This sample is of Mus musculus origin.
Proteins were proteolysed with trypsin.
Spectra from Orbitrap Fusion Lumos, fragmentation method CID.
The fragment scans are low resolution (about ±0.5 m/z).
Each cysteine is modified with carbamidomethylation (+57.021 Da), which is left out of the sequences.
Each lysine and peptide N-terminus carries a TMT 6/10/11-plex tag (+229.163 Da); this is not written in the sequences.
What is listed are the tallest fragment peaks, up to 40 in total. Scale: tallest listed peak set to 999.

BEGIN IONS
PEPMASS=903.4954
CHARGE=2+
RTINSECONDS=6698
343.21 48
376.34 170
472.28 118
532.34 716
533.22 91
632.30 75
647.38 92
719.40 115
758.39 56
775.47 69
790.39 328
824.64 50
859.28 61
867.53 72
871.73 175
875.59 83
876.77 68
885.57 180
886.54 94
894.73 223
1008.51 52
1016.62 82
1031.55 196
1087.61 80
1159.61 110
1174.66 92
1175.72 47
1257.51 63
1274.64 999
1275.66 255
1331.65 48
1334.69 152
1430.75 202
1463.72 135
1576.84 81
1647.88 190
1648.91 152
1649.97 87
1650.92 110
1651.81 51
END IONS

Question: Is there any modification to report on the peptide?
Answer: No modifications to list.

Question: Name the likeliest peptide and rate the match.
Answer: {"LECSALQQDGVK": "99%"}

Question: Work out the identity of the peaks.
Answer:
mz,ion
376.34,y1
532.34,y3
647.38,y4
775.47,y5
1016.62,y7
1087.61,y8
1174.66,y9
1334.69,y10
1463.72,y11
343.21,b1
472.28,b2
632.30,b3
719.40,b4
790.39,b5
1031.55,b7
1159.61,b8
1274.64,b9
1331.65,b10
1430.75,b11
758.39,y5-NH3
1257.51,b9-NH3
875.59,a6
885.57,b6-H2O or y6-H2O
894.73,prec-H2O^2+
533.22,y3 isotope
1175.72,y9 isotope
1275.66,b9 isotope

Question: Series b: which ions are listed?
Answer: b1, b2, b3, b4, b5, b7, b8, b9, b10 and b11.